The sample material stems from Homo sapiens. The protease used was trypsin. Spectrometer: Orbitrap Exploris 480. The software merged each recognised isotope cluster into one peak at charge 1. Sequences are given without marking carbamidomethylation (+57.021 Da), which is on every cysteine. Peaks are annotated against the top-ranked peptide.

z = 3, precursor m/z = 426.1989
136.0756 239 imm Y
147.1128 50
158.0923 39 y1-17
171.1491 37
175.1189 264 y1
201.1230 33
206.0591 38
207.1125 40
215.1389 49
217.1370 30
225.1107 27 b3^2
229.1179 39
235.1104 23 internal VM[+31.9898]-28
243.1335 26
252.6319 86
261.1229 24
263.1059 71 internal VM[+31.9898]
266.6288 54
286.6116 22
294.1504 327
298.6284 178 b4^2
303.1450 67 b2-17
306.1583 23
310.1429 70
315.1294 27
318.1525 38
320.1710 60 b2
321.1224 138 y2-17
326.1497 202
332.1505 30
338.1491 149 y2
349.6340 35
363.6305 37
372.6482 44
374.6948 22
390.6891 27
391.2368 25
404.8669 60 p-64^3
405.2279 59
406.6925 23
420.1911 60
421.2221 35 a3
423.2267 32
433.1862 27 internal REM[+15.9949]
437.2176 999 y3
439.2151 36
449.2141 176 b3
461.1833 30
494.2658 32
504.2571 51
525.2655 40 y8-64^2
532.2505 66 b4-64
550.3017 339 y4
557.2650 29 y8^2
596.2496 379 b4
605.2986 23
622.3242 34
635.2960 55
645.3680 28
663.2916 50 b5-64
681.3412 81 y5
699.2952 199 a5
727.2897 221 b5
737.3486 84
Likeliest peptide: YREM[+15.9949]MIVM[+31.9898]R - probable, 90%
PTMs: oxidation on M4 and dioxidation on M8
Elemental formula: C52H89N15O16S3
Monoisotopic mass: 1275.5774 Da
Precursor error: -2.0 ppm
Share of listed intensity explained: 67%
Backbone bonds with an ion: 8 of 8
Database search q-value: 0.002
Precursor neutral mass: 1275.575 Da
Order not shown by the fragments: none